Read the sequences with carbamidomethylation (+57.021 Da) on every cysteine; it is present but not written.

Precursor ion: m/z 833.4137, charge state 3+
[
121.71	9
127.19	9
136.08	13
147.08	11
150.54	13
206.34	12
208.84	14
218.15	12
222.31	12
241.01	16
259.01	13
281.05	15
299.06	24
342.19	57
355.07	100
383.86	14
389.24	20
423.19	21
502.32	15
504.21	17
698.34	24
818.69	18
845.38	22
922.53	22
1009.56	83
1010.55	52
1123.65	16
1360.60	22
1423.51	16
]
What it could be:
1) RGQPMQM[+15.9949]LDSDTISSYVAIIEK (85%)
PTMs: oxidation on M7
Matched intensity: 43%
Backbone bonds with an ion: 7 of 21
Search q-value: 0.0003
Protein match: Proteasome subunit alpha type (LOC113493235, A0A7E5VF40)
Position in protein: 215-236
Species: Trichoplusia ni
Peak assignments: 1009.56 = y9 | 342.19 = b3 | 698.34 = b6 | 922.53 = y8 | 845.38 = b7 | 423.19 = b7²⁺ | 389.24 = y3 | 504.21 = int(QM[+15.9949]LD) | 502.32 = y4 | 136.08 = Y immonium

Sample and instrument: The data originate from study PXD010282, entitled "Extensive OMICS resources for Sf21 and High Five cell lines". Organisms in this study: Spodoptera frugiperda and Trichoplusia ni. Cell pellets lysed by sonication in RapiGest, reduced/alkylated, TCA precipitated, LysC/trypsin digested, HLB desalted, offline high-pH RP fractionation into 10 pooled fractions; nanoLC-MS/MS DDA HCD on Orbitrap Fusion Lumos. Experimental condition: strain: High Five; material: cells; extract: tryptic peptides, high pH reversed-phase prefractionated; method: MaxQuant Andromeda peak list, HCD FTMS. Proteolytic enzyme: trypsin. The software merged each recognised isotope cluster into one peak at charge 1.